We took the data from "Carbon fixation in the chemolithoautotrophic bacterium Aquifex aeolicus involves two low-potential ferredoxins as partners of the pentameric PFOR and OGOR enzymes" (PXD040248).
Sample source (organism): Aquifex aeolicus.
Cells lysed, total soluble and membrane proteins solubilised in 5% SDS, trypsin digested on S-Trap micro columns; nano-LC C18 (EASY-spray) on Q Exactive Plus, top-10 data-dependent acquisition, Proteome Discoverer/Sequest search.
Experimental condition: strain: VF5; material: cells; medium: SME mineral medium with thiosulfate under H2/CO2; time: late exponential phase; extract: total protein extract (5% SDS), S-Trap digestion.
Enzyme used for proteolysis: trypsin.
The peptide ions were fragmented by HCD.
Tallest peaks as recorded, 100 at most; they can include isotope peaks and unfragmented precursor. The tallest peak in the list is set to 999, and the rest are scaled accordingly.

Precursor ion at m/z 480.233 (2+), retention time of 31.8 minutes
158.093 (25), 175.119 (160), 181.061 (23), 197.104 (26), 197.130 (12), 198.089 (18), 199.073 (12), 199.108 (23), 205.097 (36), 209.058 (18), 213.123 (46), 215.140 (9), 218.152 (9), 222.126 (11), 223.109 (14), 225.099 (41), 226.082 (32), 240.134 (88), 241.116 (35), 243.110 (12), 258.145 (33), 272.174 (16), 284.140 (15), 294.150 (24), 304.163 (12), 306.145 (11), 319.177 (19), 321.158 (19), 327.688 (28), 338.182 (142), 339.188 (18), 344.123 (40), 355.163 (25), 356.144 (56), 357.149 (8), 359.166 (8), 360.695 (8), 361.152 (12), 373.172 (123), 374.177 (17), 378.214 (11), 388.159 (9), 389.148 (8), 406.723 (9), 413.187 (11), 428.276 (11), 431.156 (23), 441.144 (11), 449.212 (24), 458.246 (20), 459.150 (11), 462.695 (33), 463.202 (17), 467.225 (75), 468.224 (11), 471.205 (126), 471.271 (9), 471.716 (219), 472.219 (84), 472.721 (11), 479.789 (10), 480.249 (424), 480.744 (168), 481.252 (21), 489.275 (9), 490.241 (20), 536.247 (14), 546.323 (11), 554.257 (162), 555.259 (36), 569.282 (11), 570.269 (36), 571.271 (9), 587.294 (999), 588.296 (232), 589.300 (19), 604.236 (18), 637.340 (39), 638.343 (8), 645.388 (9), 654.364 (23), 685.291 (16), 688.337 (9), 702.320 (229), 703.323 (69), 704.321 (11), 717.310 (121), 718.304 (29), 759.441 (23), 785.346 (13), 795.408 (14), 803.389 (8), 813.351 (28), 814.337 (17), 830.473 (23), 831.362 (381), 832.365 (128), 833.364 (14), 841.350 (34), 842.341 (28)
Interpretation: KEDPWER
Chance of being right: 0.99
PTMs: none
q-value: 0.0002
Neutral mass: 958.451 Da
Cleavage: one end was not made by the enzyme
Peak identities:
158.093 → y1-17
175.119 → y1
240.134 → b2-18
241.116 → b2-17
258.145 → b2
284.140 → internal PW
294.150 → y4^2+
304.163 → y2
355.163 → b3-18
356.144 → b3-17
357.149 → b3-17 isotope
373.172 → b3
374.177 → b3 isotope
471.716 → precursor-17^2+
472.219 → precursor-17^2+ isotope
472.721 → precursor-17^2+ 2nd isotope
490.241 → y3
569.282 → y4-18
570.269 → y4-17
571.271 → y4-17 isotope
587.294 → y4
588.296 → y4 isotope
589.300 → y4 2nd isotope
685.291 → y5-17
702.320 → y5
703.323 → y5 isotope
704.321 → y5 2nd isotope
785.346 → b6
813.351 → y6-18
814.337 → y6-17
831.362 → y6
832.365 → y6 isotope
833.364 → y6 2nd isotope